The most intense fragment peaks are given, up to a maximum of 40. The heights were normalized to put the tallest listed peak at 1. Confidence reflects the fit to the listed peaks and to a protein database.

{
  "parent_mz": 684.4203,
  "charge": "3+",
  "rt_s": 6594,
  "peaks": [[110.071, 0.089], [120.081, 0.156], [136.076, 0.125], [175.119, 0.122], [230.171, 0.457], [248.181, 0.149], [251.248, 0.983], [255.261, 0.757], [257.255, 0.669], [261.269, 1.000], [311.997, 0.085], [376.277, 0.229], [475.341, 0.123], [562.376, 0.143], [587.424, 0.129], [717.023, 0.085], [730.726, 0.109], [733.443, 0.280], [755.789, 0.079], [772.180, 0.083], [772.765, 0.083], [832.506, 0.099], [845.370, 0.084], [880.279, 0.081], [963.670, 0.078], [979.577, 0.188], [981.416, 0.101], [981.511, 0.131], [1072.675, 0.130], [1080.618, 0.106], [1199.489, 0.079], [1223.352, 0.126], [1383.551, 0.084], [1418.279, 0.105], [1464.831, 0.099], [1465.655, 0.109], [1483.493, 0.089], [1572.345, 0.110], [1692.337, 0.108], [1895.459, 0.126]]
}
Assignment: (+229.16)-K(+229.16)PSSLTFVGNSVK(+229.16)
Confidence: 0.99
Close rivals: none close
Modifications: a TMT 6/10/11-plex tag on the N-terminus, a TMT 6/10/11-plex tag on K1 and a TMT 6/10/11-plex tag on K13
Molecular formula: C85[13C]12H162N19[15N]3O25
Error: -0.2 ppm
Protein: Lipase maturation factor (MGAL_10B069507, A0A8B6HSL3)
Protein positions: 340-352
Protein's organism: Mytilus galloprovincialis
Neutral mass: 2050.239 Da
Peak labels: imm F at 120.081, tag ion at 230.171, y1 at 376.277, y2 at 475.341, y3 at 562.376, b1 at 587.424, y5 at 733.443, y6 at 832.506, y7 at 979.577, b6 at 1072.675, y8 at 1080.618, y12 at 1464.831

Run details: The sample comes from Mytilus galloprovincialis. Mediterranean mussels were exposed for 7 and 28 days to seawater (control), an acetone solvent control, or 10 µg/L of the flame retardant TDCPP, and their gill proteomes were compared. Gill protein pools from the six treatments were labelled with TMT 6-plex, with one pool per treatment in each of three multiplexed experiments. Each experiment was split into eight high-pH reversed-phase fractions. Sample conditions: run type: fraction series; material: gills; mixed conditions: control, solvent control (acetone) and TDCPP 10 µg/L at 7 and 28 days; extract: high pH reversed-phase peptide fraction; fraction: fraction 8. Proteins were proteolysed with trypsin. Analysis was carried out on LTQ Orbitrap Elite.